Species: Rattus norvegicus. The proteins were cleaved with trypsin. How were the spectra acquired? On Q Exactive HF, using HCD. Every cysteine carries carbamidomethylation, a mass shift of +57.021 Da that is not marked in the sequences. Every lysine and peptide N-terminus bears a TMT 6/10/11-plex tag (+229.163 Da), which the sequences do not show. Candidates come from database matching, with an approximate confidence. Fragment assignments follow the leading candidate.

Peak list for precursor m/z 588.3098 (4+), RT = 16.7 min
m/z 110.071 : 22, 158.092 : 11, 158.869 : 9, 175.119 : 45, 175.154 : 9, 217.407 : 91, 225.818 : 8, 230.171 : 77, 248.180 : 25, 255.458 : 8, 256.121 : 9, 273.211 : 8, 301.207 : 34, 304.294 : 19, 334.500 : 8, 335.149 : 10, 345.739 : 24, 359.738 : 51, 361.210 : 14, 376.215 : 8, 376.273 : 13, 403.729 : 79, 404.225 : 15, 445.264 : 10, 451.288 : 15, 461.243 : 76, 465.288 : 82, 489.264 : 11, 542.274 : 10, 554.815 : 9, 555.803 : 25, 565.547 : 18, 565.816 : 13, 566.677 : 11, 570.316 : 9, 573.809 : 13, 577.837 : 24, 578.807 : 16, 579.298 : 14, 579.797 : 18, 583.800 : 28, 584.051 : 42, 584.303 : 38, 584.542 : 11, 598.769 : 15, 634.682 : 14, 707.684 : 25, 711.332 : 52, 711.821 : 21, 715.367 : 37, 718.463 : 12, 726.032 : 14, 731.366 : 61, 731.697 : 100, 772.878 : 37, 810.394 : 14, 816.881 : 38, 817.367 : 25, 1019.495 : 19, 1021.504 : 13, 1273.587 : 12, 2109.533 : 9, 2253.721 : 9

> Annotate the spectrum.
158.092: y(1)-NH3
175.119: y(1)
230.171: intact tag
335.149: y(2)
359.738: b(2)++
361.210: b(1)
403.729: y(4)++
461.243: y(5)++
465.288: b(4)++
577.837: b(6)++
583.800: p-H2O++++
584.051: p-NH3++++
584.303: p-NH3++++ 13C
598.769: y(7)++
634.682: b(10)+++
711.332: y(9)++
715.367: b(8)++
718.463: b(2)
726.032: b(12)+++
772.878: b(9)++
816.881: y(11)++
1019.495: y(6)-NH3

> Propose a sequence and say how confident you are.
1) MKPNPQCDDKNCR (confidence 99%)

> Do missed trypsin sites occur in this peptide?
Uncut after K10; total 1.

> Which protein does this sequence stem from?
Ubiquitin-like modifier-activating enzyme 5 (Uba5, Q5M7A4), residues 295 to 307; it is shared, with other genes numbering 1.

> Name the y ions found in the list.
y1, y2, y4, y5, y7, y9 and y11.

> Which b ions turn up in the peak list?
b1, b2, b4, b6, b8, b9, b10 and b12.